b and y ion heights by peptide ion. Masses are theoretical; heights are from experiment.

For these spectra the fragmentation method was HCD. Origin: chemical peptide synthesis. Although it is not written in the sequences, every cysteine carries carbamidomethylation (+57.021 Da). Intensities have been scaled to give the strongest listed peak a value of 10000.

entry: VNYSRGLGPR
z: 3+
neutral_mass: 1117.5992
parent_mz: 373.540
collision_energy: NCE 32
peaks:
  - [175.12, 2200, "y1"]
  - [214.12, 500, "b2"]
  - [272.17, 400, "y2"]
  - [328.20, 300, "y6(2+)"]
  - [329.19, 1600, "y3"]
  - [371.72, 2000, "y7(2+)"]
  - [442.28, 400, "y4"]
  - [453.25, 5898, "y8(2+)"]
  - [499.30, 2200, "y5"]
  - [510.27, 10000, "y9(2+)"]

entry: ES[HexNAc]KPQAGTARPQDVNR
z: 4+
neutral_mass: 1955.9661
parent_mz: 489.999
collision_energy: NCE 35
peaks:
  - [175.12, 500, "y1"]
  - [388.23, 1300, "y3"]
  - [470.58, 800, "y13(3+)"]
  - [478.26, 100, "y8(2+)"]
  - [513.28, 500, "y14(3+)"]
  - [528.78, 100, "y9(2+)"]
  - [557.29, 1000, "y10(2+)"]
  - [592.81, 1801, "y11(2+)"]
  - [656.84, 1300, "y12(2+)"]
  - [705.37, 10000, "y13(2+)"]
  - [728.37, 600, "y6"]
  - [769.41, 200, "y14(2+)"]

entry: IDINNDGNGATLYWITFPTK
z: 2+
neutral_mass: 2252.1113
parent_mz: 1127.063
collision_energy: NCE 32
peaks:
  - [147.11, 1100, "y1"]
  - [229.12, 1899, "b2"]
  - [248.16, 800, "y2"]
  - [342.20, 400, "b3"]
  - [345.21, 10000, "y3"]
  - [456.25, 400, "b4"]
  - [492.28, 3301, "y4"]
  - [570.29, 400, "b5"]
  - [593.33, 3899, "y5"]
  - [685.32, 400, "b6"]
  - [706.41, 2600, "y6"]
  - [856.38, 200, "b8"]
  - [892.49, 3101, "y7"]
  - [913.40, 300, "b9"]
  - [1055.56, 2300, "y8"]
  - [1168.64, 1300, "y9"]
  - [1269.69, 2000, "y10"]
  - [1340.72, 800, "y11"]
  - [1397.75, 1700, "y12"]
  - [1511.79, 600, "y13"]
  - [1568.81, 1400, "y14"]
  - [1683.84, 600, "y15"]
  - [1797.88, 400, "y16"]

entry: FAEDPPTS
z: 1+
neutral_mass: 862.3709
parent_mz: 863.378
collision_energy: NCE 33
peaks:
  - [207.10, 300, "y2"]
  - [219.11, 500, "b2"]
  - [304.15, 1801, "y3"]
  - [348.16, 100, "b3"]
  - [401.20, 10000, "y4"]
  - [463.18, 300, "b4"]
  - [516.23, 300, "y5"]
  - [560.24, 400, "b5"]
  - [657.29, 200, "b6"]
  - [758.34, 200, "b7"]

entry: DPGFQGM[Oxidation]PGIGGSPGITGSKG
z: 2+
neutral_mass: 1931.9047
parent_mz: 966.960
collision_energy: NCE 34
peaks:
  - [204.13, 1801, "y2"]
  - [213.09, 3401, "b2"]
  - [270.11, 6201, "b3"]
  - [291.17, 1100, "y3"]
  - [348.19, 2600, "y4"]
  - [417.18, 2500, "b4"]
  - [449.24, 5601, "y5"]
  - [545.24, 2300, "b5"]
  - [562.32, 500, "y6"]
  - [592.82, 400, "y14(2+)"]
  - [602.26, 2700, "b6"]
  - [619.34, 600, "y7"]
  - [666.33, 100, "y15(2+)"]
  - [716.39, 10000, "y8"]
  - [749.29, 3799, "b7"]
  - [803.43, 1100, "y9"]
  - [860.45, 1100, "y10"]
  - [903.37, 100, "b9"]
  - [909.45, 200, "y20(2+)"]
  - [917.47, 4500, "y11"]
  - [1016.45, 400, "b10"]
  - [1030.55, 500, "y12"]
  - [1087.57, 800, "y13"]
  - [1184.63, 7100, "y14"]
  - [1217.53, 200, "b13"]
  - [1331.66, 200, "y15"]
  - [1388.68, 300, "y16"]